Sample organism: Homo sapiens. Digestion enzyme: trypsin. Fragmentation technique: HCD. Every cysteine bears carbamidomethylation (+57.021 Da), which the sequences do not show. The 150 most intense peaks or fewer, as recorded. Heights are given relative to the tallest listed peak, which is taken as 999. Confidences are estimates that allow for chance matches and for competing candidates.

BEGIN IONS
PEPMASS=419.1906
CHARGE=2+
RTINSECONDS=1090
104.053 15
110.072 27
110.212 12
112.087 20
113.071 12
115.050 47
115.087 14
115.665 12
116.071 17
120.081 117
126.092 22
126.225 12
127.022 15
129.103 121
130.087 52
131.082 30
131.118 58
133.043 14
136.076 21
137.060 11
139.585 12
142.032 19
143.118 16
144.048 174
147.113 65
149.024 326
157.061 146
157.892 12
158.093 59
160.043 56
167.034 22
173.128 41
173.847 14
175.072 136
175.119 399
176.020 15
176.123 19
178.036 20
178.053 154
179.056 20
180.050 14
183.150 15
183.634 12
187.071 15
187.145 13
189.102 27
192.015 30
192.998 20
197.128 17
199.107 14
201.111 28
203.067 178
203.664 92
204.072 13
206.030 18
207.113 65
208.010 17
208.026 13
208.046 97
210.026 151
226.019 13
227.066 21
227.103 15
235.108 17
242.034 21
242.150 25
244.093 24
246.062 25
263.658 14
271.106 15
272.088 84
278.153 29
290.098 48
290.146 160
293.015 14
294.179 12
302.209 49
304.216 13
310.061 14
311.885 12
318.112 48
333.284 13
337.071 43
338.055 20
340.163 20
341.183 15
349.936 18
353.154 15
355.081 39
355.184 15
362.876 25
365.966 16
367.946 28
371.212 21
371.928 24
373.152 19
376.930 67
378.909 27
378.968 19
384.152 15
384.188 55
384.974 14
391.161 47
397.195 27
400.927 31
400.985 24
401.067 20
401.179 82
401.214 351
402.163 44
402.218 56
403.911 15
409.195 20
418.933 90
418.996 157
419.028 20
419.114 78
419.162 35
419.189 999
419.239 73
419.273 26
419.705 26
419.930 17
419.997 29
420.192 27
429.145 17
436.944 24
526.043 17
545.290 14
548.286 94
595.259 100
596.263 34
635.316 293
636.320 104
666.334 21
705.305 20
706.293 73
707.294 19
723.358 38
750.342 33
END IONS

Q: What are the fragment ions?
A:
175.119 → y(1) +R
401.214 → y(3) +PE
548.286 → y(4) +F
635.316 → y(5) +S
750.342 → y(6) +D
203.067 → b(2) +SD
290.098 → b(3) +S
158.093 → y(1)-NH3
384.188 → y(3)-NH3
272.088 → b(3)-H2O
175.072 → a(2)
419.189 → precursor++
112.087 → Imm-R-NH3
120.081 → Imm-F
176.123 → y(1) 13C
204.072 → b(2) 13C
402.218 → y(3) 13C
636.320 → y(5) 13C

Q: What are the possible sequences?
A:
1. SDSFPER: 0.98

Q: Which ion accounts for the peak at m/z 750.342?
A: m/z 750.342 represents y(6), namely the last 6 residues (DSFPER), charge 1+.

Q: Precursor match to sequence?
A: Expected m/z 419.1905; deviation +0.2 ppm.

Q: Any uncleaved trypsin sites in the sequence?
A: No, none.